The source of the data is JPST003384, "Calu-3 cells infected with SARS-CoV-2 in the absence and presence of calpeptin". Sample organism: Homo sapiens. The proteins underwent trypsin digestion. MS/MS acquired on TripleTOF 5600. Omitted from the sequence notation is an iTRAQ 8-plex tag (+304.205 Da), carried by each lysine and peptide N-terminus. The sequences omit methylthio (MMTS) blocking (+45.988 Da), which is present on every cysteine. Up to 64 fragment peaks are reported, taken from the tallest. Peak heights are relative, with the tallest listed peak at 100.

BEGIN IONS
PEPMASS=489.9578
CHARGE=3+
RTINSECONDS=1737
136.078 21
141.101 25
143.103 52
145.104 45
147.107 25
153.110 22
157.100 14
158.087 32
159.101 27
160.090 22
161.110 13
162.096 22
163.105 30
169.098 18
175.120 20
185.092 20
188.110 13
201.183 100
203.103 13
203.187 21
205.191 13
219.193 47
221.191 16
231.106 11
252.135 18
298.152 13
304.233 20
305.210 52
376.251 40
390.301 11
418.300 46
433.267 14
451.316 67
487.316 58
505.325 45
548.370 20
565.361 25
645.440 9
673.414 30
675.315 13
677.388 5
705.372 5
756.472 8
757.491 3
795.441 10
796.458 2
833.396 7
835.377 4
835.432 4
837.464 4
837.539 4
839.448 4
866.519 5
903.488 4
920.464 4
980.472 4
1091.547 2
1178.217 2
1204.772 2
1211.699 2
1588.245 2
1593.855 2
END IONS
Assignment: LSPATENK (98%)
Molecular formula: C50[13C]14H110N16[15N]2O20; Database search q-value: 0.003; Protein: Nuclear pore complex protein Nup93 (NUP93, Q8N1F7); Residues: 363-370; Observed mass: 1466.852 Da
Fragment annotation: 451.316 y1 | 565.361 y2 | 795.441 y4 | 418.300 b1 | 505.325 b2 | 673.414 b4 | 903.488 b6 | 677.388 y3-NH3 | 487.316 b2-H2O | 390.301 a1 | 305.210 tag ion